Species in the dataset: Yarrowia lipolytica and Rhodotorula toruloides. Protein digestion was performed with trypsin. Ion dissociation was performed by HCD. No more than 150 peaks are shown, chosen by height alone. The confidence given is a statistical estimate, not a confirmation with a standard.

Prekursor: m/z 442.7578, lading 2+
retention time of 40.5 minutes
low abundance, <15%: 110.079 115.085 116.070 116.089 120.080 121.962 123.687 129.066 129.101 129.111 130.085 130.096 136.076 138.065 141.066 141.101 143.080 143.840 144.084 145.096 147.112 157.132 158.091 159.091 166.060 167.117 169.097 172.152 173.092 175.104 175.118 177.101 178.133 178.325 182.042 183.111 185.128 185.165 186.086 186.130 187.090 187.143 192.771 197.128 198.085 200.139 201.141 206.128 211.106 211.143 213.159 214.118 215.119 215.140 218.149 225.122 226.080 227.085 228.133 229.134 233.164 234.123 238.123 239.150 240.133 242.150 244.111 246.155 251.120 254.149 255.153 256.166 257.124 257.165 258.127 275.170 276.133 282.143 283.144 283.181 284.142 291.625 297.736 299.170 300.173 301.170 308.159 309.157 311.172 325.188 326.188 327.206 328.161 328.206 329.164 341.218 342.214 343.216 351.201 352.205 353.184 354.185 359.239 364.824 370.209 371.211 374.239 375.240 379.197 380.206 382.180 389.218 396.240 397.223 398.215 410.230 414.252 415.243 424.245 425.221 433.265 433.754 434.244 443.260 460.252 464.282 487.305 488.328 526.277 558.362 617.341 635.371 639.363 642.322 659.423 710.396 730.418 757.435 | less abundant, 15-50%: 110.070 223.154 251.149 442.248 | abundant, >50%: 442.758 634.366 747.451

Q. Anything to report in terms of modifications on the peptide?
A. Nope.

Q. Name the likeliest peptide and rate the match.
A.
- HLFQLAR - high, 99%

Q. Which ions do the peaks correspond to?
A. {"110.070": "imm(H)", "120.080": "imm(F)", "157.132": "internal LA-CO", "158.091": "y(1)-NH3", "175.118": "y(1)", "185.128": "internal LA", "223.154": "a(2)", "242.150": "internal QL", "246.155": "y(2)", "251.149": "b(2)", "276.133": "internal FQ", "342.214": "y(3)-NH3", "359.239": "y(3)", "380.206": "b(3)-H2O", "389.218": "internal LFQ", "398.215": "b(3)", "433.754": "prec-H2O(2+)", "434.244": "prec-NH3(2+)", "442.758": "prec(2+)", "443.260": "prec(2+) iso1", "460.252": "internal FQLA", "526.277": "b(4)", "617.341": "y(5)-NH3", "634.366": "y(5)", "635.371": "y(5) iso1", "639.363": "b(5)", "710.396": "b(6)", "730.418": "y(6)-NH3", "747.451": "y(6)"}